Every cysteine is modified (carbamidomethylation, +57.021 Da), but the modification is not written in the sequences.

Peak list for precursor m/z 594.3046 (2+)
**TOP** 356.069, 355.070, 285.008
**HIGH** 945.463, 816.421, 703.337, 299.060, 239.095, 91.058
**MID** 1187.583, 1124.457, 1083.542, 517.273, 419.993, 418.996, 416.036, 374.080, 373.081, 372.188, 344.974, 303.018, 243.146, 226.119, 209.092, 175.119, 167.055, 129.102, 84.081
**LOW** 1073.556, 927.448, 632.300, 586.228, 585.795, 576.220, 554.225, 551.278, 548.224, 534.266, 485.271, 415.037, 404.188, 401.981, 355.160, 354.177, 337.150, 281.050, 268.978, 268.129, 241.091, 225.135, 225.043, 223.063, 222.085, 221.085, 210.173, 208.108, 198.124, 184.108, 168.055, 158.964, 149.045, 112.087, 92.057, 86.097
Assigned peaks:
ion	m/z
y1	175.119
y3	404.188
y4	517.273
y5	632.300
y6	703.337
y7	816.421
y8	945.463
y9	1073.556
b2	243.146
b3	372.188
b4	485.271
y8-H2O	927.448
b2-H2O	225.135
b2-NH3	226.119
b3-H2O	354.177
b3-NH3	355.160
precursor-NH3++	585.795
K-NH3 immonium	84.081
L/I immonium	86.097
R-NH3 immonium	112.087
Top candidate: NKEIADLNDR
Probability: 99%
Mods: none; Monoisotopic mass: 1186.5942 Da; Precursor error: +0.4 ppm; Share of listed intensity explained: 25%; Bonds covered: 8 of 9; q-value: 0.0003; Source protein: Uncharacterized protein (NCAV_0931, A0A2K5AR33); Protein positions: 32-41; Taxon: Candidatus Nitrosocaldus; Precursor neutral mass: 1186.595 Da

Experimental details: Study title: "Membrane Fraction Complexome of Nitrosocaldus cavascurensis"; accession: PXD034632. Sample from Candidatus Nitrosocaldus cavascurensis. The sample: material: cell membrane fraction; medium: freshwater medium with 1 mM ammonium chloride and 1 mM pyruvate; setting: bioreactor batch culture at 68 °C, pH 7.0; extract: n-dodecyl-beta-D-maltoside solubilized membrane proteins, blue-native PAGE gel bands. Cleaved with trypsin. The data come from Q Exactive HF. Peaks come from MaxQuant's processed lists, in which most multiply charged fragments are given as 1+.